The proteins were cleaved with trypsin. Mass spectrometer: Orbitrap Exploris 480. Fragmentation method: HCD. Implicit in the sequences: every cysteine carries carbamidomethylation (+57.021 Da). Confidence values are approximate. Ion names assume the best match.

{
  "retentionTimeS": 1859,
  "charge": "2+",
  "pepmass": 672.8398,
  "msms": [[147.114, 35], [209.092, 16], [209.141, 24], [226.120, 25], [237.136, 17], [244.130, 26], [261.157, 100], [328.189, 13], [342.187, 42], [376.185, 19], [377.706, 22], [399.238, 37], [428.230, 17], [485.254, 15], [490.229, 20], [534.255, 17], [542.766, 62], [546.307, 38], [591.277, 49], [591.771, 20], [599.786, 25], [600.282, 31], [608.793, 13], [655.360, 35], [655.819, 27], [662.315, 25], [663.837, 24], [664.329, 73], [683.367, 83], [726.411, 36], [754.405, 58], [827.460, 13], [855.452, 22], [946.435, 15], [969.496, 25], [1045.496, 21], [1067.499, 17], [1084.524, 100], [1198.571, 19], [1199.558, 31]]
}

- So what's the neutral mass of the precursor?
  1343.665 Da; that is (m/z − 1.00728) times 2.

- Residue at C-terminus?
  Lysine, K.

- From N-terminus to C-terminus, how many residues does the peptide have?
  It contains 11 residues.

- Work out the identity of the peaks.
  y1 +K = 147.11, y2 +N = 261.16, y3 +D = 376.19, y4 +N = 490.23, y5 +T = 591.28, y6 +A = 662.32, b3 +RLE = 399.24, b4 +F = 546.31, b5 +H = 683.37, b5^2 = 342.19, b6 +A = 754.41, b6^2 = 377.71, b7 +T = 855.45, b7^2 = 428.23, b8 +N = 969.50, b8^2 = 485.25, b9 +D = 1084.52, b9^2 = 542.77, b10 +N = 1198.57, b10^2 = 599.79, y2-NH3 = 244.13, b9-NH3 = 1067.50, b9-NH3^2 = 534.26, a6 = 726.41, a7 = 827.46, prec-H2O^2 = 663.84, prec-NH3^2 = 664.33, b10^2 iso1 = 600.28

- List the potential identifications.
  RLEFHATNDNK (confident, 99%)

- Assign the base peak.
  m/z 1084.524, ion b9, the first 9 residues (RLEFHATND), charge 1+.

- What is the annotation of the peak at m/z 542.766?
  The peak at m/z 542.766 belongs to b9^2, i.e. the first 9 residues (RLEFHATND), charge 2+.

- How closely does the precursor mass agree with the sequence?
  Error in ppm: +5.1 (calculated m/z 672.8364).

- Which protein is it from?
  Apolipophorins (A0A8R2AHC4), residues 1965 to 1975; the same sequence is also encoded elsewhere (other genes: 3).